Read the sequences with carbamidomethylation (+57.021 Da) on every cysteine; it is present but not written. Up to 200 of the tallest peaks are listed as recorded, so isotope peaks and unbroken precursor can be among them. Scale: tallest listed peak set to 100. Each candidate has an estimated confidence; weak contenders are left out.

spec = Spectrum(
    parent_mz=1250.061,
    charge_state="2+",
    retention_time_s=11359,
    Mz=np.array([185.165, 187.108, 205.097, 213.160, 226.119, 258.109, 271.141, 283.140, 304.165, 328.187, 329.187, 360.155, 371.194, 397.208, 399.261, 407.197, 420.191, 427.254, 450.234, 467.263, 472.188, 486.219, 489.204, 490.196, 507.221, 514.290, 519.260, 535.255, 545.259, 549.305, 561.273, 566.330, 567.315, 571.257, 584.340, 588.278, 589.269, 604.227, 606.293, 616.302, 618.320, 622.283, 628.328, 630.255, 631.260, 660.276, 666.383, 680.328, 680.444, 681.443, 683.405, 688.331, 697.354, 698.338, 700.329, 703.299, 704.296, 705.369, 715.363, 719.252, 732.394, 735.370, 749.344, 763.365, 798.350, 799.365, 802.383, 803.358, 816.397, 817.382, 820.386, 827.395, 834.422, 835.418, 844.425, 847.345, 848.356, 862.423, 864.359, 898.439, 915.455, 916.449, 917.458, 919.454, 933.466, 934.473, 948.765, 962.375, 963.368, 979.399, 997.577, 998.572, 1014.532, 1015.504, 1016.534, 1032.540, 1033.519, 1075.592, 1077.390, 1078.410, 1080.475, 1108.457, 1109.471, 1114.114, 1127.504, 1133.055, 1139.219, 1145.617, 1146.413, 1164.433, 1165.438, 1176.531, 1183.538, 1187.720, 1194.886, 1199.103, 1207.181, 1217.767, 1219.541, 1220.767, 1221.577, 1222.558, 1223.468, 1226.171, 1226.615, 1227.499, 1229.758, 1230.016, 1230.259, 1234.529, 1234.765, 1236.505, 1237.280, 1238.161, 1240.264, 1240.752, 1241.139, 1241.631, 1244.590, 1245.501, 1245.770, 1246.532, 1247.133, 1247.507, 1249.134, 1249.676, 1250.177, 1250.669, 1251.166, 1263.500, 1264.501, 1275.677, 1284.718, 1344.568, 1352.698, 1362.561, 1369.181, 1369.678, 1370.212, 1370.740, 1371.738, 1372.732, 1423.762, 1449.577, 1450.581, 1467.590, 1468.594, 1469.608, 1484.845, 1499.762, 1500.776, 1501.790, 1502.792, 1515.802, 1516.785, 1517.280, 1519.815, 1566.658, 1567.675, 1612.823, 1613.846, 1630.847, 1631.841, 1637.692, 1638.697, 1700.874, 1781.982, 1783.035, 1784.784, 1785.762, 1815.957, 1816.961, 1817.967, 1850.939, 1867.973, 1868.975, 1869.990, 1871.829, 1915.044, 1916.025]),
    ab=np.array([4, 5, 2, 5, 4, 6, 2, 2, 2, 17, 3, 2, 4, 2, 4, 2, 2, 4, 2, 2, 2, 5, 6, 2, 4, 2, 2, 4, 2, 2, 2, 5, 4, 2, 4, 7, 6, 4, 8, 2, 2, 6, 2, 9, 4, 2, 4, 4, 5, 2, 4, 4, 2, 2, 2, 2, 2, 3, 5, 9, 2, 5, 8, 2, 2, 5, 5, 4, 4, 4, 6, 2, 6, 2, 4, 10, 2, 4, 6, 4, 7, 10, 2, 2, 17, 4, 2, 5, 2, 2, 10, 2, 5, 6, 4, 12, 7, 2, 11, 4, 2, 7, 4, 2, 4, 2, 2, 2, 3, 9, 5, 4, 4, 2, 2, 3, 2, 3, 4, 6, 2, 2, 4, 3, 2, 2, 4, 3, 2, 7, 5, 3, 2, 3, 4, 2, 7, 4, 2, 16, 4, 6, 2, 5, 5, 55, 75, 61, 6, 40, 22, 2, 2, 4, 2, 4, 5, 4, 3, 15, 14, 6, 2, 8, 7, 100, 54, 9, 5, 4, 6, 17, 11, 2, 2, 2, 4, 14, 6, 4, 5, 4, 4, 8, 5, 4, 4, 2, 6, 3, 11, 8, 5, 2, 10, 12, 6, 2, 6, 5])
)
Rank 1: VLDVSNSFAVPFDEDDKDDSVW
ID confidence: 99%
Mods: none
Formula: C111H159N25O41
Theoretical neutral mass: 2498.1125 Da
Share of listed intensity explained: 30%
Bonds covered: 14 of 21
Protein match: 26S proteasome non-ATPase regulatory subunit 7 (PSMD7, P51665)
Residues: 47-68
Interpreted peaks: 1467.590 [y12], 1468.594 [y12+i], 328.187 [b3], 933.466 [b9], 1566.658 [y13], 1032.540 [b10], 847.345 [y7-NH3], 916.449 [b9-NH3], 1469.608 [y12+2i], 719.252 [PFDEDD internal], 1449.577 [y12-H2O], 1637.692 [y14], 749.344 [y6], 915.455 [b9-H2O], 1450.581 [y12-H2O+i], 1567.675 [y13+i], 1015.504 [b10-NH3], 962.375 [y8-NH3], 1638.697 [y14+i], 1014.532 [b10-H2O], 213.160 [b2], 715.363 [b7], 934.473 [b9+i], 185.165 [a2], 604.227 [PFDED internal], 1223.468 [y10], 399.261 [a4], 862.423 [b8], 427.254 [b4], 844.425 [b8-H2O], 329.187 [b3+i], 917.458 [b9-NH3+i], 697.354 [b7-H2O], 698.338 [b7-NH3], 628.328 [b6], 420.191 [NSFA internal], 979.399 [y8], 304.165 [y2], 514.290 [b5], 205.097 [y1], 360.155 [PFD internal]

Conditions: The sample was prepared from Homo sapiens. Recorded for this sample: material: cell lysate tryptic digest; method: 1D RP UHPLC-MS/MS, 240 min gradient. The data were collected using HCD fragmentation.